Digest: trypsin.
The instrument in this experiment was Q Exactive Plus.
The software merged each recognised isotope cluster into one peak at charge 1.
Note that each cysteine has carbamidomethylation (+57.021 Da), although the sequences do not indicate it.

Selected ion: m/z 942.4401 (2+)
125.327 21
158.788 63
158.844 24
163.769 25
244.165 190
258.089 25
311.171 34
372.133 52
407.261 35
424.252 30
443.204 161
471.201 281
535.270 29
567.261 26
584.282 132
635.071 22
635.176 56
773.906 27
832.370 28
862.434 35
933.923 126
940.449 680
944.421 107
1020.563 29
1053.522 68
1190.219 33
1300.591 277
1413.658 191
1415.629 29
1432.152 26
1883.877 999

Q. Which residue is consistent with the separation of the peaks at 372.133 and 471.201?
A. It works out to 99.068, which fits valine (V) (residue mass 99.068).

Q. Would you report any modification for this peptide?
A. The answer is no.

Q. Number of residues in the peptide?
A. It has 17 residues.

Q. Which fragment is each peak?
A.
244.165  y2 +PK
940.449  y8
1053.522  y9 +I
1300.591  y11 +SC
1413.658  y12 +L
862.434  y16++
258.089  b2 +CP
372.133  b4 +GG
471.201  b5 +V
584.282  b6 +L
944.421  b9 +SCI
443.204  a5
933.923  parent-NH3++
1883.877  parent
311.171  int. PGGV
424.252  int. PGGVL

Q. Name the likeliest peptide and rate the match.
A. {"CPGGVLSCIPDNNQQPK": 0.99}